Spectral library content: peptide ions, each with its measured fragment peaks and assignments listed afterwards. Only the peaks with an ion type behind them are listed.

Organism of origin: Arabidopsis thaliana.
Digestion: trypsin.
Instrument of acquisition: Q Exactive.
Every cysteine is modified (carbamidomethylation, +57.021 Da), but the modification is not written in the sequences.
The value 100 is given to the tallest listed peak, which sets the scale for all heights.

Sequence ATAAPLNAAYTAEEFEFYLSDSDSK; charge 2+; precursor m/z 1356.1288
155.082 / 24 <b2-H2O>
183.150 / 25 <internal PL-CO>
211.145 / 22 <internal PL>
226.120 / 91 <b3-H2O>
234.146 / 34 <y2>
244.131 / 49 <b3>
287.173 / 17 <a4>
315.168 / 32 <b4>
325.189 / 85 <internal PLN>
396.226 / 68 <internal APLN>
436.205 / 38 <y4>
467.264 / 58 <internal PLNAA>
621.343 / 16 <b7-H2O>
622.327 / 32 <b7-NH3>
630.330 / 23 <internal PLNAAY>
638.266 / 100 <y6>
692.377 / 17 <b8-H2O>
693.363 / 31 <b8-NH3>
710.387 / 26 <b8>
751.351 / 74 <y7>
764.402 / 19 <b9-NH3>
914.416 / 74 <y8>
1061.485 / 60 <y9>
1190.532 / 42 <y10>
1337.600 / 44 <y11>
1466.643 / 31 <y12>
1595.686 / 35 <y13>
1666.724 / 46 <y14>
1767.777 / 63 <y15>
1930.845 / 55 <y16>
2001.868 / 39 <y17>
2072.922 / 18 <y18>
2397.098 / 15 <y21>
ID confidence: high

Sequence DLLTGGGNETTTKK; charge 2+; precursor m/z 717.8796
129.103 / 25 <y1-H2O>
130.087 / 5 <y1-NH3>
147.114 / 12 <y1>
187.146 / 10 <internal LT-CO>
201.125 / 77 <a2>
215.141 / 16 <internal LT>
229.120 / 100 <b2>
275.208 / 6 <y2>
342.205 / 22 <b3>
376.256 / 5 <y3>
443.252 / 9 <b4>
477.306 / 8 <y4>
496.758 / 11 <y10 2+>
538.274 / 5 <y11-H2O 2+>
547.281 / 32 <y11 2+>
578.356 / 11 <y5>
594.812 / 6 <y12-H2O 2+>
603.822 / 16 <y12 2+>
708.870 / 7 <precursor-H2O 2+>
878.463 / 10 <y8>
935.482 / 25 <y9>
974.497 / 5 <y10-H2O>
992.506 / 87 <y10>
1075.534 / 7 <y11-H2O>
1093.555 / 92 <y11>
1206.635 / 13 <y12>
ID confidence: high

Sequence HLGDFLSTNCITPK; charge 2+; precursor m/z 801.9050
120.081 / 42 <immonium F>
129.103 / 100 <y1-H2O>
130.087 / 18 <y1-NH3>
147.114 / 41 <y1>
223.157 / 84 <a2>
226.156 / 13 <y2-H2O>
244.167 / 70 <y2>
251.152 / 94 <b2>
345.214 / 26 <y3>
423.199 / 21 <b4>
570.276 / 15 <b5>
683.354 / 21 <b6>
920.450 / 19 <y8>
1352.653 / 48 <y12>
1359.632 / 14 <b12>
ID confidence: high

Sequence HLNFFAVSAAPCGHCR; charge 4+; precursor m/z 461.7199
120.082 / 100 <immonium F>
251.152 / 19 <b2>
347.184 / 16 <b3-H2O>
393.661 / 85 <y6 2+>
429.181 / 18 <y7 2+>
512.263 / 47 <b4>
529.234 / 27 <y4>
659.331 / 16 <b5>
689.258 / 28 <y5>
730.372 / 26 <b6>
786.318 / 70 <y6>
ID confidence: high

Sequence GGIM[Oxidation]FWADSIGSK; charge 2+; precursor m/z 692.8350
120.082 / 100 <immonium F>
129.103 / 47 <y1-H2O>
130.087 / 23 <y1-NH3>
143.118 / 13 <internal GI-CO>
147.114 / 29 <y1>
159.092 / 19 <immonium W>
171.114 / 7 <internal GI>
173.130 / 19 <internal SI-CO>
200.140 / 14 <a3>
201.124 / 13 <internal SI>
228.135 / 80 <b3>
234.145 / 12 <y2>
261.127 / 12 <internal IM[Oxidation]>
267.117 / 34 <internal M[Oxidation]F-CO>
291.168 / 50 <y3>
295.112 / 16 <internal M[Oxidation]F>
375.169 / 27 <b4>
404.250 / 14 <y4>
481.194 / 14 <internal M[Oxidation]FW>
491.287 / 38 <y5>
606.313 / 41 <y6>
660.833 / 11 <precursor-CH4SO 2+>
677.350 / 95 <y7>
863.430 / 86 <y8>
1010.500 / 78 <y9>
1093.536 / 13 <y10-CH4SO>
ID confidence: high